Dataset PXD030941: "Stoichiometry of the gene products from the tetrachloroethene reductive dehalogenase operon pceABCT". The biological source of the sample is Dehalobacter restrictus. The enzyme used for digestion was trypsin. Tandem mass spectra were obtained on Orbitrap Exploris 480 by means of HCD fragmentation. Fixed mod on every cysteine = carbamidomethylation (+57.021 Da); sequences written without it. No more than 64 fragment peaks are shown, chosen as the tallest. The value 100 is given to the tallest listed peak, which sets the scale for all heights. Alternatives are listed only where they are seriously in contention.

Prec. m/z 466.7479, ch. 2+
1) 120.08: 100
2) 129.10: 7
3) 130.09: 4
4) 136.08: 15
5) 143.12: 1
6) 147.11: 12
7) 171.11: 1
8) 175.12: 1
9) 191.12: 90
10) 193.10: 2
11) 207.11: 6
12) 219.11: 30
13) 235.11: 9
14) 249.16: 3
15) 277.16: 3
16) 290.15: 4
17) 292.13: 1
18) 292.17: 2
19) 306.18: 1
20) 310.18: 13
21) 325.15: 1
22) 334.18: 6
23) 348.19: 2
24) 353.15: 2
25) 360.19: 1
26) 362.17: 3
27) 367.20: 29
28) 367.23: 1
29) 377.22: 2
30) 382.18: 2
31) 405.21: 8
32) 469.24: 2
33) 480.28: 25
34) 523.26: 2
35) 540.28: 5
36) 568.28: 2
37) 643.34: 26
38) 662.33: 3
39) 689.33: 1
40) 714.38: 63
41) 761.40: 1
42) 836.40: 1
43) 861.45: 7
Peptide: AFAYLGYK, near certain, 99%
Modifications: none
Chemical formula: C47H65N9O11
Precursor mass error: +1.0 ppm
Backbone bonds with an ion: 7 of 7
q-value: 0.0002
Protein: Aminotransferase class I/II-fold pyridoxal phosphate-dependent enzyme (GQ588_13355, A0A857DMF5)
Residues the ladder does not order: none
What each peak is:
120.08: Imm-F
129.10: y1-H2O
130.09: y1-NH3
136.08: Imm-Y
143.12: internal LG-CO
147.11: y1
171.11: internal LG
191.12: a2
207.11: internal AY-CO
219.11: b2
235.11: internal AY
249.16: internal YL-CO
277.16: internal YL
290.15: b3
292.17: y2-H2O
310.18: y2
334.18: internal YLG
348.19: internal AYL
367.20: y3
382.18: internal FAY
405.21: internal AYLG
480.28: y4
643.34: y5
714.38: y6
861.45: y7